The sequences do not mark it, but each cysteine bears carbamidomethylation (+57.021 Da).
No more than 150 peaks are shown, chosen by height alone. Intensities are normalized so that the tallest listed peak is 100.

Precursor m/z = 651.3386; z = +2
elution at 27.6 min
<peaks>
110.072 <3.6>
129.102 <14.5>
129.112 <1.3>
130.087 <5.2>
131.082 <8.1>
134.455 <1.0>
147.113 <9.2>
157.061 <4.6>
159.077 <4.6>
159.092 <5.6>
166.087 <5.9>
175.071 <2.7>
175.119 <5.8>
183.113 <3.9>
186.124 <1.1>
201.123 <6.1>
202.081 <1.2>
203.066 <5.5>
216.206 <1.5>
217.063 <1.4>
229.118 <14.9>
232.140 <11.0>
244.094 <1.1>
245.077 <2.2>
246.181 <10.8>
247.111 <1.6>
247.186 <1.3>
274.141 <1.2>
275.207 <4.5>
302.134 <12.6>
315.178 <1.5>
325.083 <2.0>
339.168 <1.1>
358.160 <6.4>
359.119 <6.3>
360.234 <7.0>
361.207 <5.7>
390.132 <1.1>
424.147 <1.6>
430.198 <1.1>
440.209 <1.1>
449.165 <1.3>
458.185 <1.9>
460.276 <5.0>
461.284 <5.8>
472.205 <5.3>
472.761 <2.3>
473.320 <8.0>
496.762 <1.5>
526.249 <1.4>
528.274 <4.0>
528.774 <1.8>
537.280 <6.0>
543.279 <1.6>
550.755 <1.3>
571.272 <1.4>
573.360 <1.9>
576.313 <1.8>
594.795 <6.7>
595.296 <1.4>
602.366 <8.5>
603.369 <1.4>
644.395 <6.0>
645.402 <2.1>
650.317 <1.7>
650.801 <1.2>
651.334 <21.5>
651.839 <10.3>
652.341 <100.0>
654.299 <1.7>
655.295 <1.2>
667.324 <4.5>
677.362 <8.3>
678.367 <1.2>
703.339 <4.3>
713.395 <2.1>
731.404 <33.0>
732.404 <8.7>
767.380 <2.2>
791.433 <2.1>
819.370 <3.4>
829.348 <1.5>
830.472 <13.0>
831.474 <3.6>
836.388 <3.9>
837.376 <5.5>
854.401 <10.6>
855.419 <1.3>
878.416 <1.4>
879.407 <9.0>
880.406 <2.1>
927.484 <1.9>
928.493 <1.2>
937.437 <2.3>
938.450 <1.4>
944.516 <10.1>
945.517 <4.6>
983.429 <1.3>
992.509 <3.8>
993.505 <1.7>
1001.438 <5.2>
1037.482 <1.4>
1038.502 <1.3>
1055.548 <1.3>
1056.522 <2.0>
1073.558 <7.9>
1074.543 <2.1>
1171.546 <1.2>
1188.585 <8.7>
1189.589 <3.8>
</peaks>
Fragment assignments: 129.11 (immonium R), 175.12 (y1), 186.12 (internal KG), 201.12 (a2), 229.12 (b2), 232.14 (y2), 244.09 (internal Q[Deamidated]N), 245.08 (internal DQ[Deamidated]), 358.16 (b3), 359.12 (internal DQ[Deamidated]N), 360.23 (y3), 458.19 (internal DQ[Deamidated]NV), 472.21 (b4), 472.76 (y8^2), 473.32 (y4), 528.27 (y9-H2O^2), 528.77 (y9-H2O^2 isotope), 537.28 (y9^2), 543.28 (a5), 571.27 (b5), 594.80 (y10^2), 595.30 (y10^2 isotope), 602.37 (y5), 603.37 (y5 isotope), 651.33 (precursor^2), 651.84 (precursor^2 isotope), 713.40 (y6-H2O), 731.40 (y6), 732.40 (y6 isotope), 829.35 (b7), 830.47 (y7), 831.47 (y7 isotope), 927.48 (y8-NH3), 928.49 (y8-NH3 isotope), 944.52 (y8), 945.52 (y8 isotope), 1055.55 (y9-H2O), 1056.52 (y9-NH3), 1073.56 (y9), 1171.55 (y10-NH3), 1188.59 (y10), 1189.59 (y10 isotope)
Top candidate: IDQ[Deamidated]NVEELKGR (high, 99%)
Mods: deamidation on Q3; Calculated monoisotopic mass: 1300.6623 Da; Precursor error: +0.3 ppm; Explained intensity: 42%; Bonds covered: 10 of 10; Neutral mass: 1300.663 Da

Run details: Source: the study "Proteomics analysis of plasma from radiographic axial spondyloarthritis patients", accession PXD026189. Sample organism: Homo sapiens. The sample: material: depleted plasma; treatment: adalimumab; clinical group: axial spondyloarthritis, non-responder. The proteins underwent trypsin digestion. Recorded on Q Exactive HF.